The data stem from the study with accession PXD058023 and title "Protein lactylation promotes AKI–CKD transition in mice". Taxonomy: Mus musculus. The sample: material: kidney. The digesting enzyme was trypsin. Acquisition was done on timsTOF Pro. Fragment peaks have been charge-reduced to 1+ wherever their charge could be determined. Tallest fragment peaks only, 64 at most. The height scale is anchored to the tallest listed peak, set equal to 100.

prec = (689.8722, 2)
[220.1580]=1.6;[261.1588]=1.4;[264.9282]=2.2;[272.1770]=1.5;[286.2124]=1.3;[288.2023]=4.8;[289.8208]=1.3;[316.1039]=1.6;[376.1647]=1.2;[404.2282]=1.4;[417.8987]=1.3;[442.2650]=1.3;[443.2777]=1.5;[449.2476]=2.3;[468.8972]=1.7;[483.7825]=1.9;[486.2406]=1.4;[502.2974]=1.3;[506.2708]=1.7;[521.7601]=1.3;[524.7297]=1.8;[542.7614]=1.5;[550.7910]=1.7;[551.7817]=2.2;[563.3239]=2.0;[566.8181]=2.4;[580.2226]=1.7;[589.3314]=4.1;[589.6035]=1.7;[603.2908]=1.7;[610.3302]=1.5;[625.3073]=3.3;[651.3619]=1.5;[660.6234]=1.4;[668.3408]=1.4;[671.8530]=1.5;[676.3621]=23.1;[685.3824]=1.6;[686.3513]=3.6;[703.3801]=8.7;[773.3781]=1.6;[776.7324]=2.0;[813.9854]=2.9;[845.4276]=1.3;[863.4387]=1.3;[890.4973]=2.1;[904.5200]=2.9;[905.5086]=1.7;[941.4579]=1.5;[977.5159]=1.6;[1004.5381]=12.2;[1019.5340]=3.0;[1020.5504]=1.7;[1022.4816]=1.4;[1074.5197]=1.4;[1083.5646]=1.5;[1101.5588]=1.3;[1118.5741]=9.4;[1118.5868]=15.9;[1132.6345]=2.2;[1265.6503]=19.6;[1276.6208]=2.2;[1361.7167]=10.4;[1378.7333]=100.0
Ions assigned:
288.2023 → y2
502.2974 → y4
589.3314 → y5
676.3621 → y6
890.4973 → y7
1004.5381 → y8
1118.5741 → y9
1265.6503 → y10
261.1588 → b2
703.3801 → b5
1101.5588 → y9-NH3
550.7910 → y9-H2O²⁺
686.3513 → b5-NH3
773.3781 → b6-NH3
1074.5197 → b9-NH3
1378.7333 → p
376.1647 → int FNN
Ranked matches:
- IFNNK[+86.0368]SSVDLR: 90%
Chemical formula: C60H99N17O20
Calculated mass: 1377.7252 Da
Precursor error: +3.3 ppm
Share of listed intensity explained: 65%
Cleavages seen: 8 of 10
From protein: Exosome complex exonuclease RRP42 (Exosc7, Q9D0M0)
Location: 112-122
Residues whose order the peaks leave open: V8-D9, L10-R11